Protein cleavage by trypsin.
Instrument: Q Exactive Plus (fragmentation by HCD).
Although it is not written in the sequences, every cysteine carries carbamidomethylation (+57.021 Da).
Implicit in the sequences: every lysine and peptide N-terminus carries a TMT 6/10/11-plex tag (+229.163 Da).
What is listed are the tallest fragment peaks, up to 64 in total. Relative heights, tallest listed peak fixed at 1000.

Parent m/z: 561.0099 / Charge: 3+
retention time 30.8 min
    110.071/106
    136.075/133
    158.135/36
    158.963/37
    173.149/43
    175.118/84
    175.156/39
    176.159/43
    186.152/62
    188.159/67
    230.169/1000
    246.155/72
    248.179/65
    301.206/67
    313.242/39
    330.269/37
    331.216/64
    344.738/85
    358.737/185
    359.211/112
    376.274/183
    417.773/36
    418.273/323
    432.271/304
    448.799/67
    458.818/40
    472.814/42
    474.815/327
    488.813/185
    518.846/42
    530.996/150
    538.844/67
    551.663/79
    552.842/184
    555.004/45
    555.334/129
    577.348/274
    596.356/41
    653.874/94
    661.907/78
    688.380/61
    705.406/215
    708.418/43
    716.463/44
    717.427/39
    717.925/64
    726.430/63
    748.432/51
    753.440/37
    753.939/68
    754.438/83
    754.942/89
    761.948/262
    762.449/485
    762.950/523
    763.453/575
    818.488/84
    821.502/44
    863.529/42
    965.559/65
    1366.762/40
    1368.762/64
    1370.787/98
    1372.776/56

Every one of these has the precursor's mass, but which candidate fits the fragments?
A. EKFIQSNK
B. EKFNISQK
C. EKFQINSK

The answer is A.

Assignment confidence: very high
Ion assignments: tag ion (230.169), a1 (331.216), b2++ (358.737), b1 (359.211), y1 (376.274), b3++ (432.271), b4++ (488.813), b5++ (552.842), p-H2O+++ (555.004), p-NH3+++ (555.334), y3 (577.348), b6++ (596.356), y7++ (661.907), y4-NH3 (688.380), y4 (705.406), b2 (716.463), y5 (818.488), b3 (863.529), y6 (965.559)